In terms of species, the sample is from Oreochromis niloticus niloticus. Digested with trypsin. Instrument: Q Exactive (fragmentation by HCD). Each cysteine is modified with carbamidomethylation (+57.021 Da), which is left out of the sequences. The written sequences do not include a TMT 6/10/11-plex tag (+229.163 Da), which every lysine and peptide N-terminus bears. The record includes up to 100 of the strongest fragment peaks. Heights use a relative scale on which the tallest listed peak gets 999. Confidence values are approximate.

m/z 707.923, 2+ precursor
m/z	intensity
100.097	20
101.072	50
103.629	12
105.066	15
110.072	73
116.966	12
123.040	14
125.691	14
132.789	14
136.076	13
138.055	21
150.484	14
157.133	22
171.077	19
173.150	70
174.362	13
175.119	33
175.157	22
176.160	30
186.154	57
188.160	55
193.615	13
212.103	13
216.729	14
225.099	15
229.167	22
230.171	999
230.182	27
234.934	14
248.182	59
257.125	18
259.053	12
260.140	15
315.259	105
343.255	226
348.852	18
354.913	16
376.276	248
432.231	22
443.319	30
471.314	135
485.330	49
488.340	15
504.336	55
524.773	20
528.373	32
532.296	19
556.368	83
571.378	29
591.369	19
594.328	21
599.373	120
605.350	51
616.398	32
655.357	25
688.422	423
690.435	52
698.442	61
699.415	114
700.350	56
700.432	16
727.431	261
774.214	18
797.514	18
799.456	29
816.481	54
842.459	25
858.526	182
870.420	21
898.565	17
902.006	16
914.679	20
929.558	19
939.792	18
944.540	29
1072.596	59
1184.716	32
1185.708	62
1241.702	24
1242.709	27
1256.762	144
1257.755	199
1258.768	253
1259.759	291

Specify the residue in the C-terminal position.
Lysine, written K.

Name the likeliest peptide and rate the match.
LQQQPSQK (near certain)

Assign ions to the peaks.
{"tag ion": 230.171, "y4": 688.422, "b4": 727.431, "y1": 376.276, "b1": 343.255, "b2": 471.314, "b3": 599.373, "parent-NH3²⁺": 699.415, "a1": 315.259, "y7": 1072.596, "y2": 504.336, "y5": 816.481, "imm(Q)": 101.072, "a2": 443.319, "a3": 571.378, "y5-NH3": 799.456, "y6": 944.540, "y3": 591.369}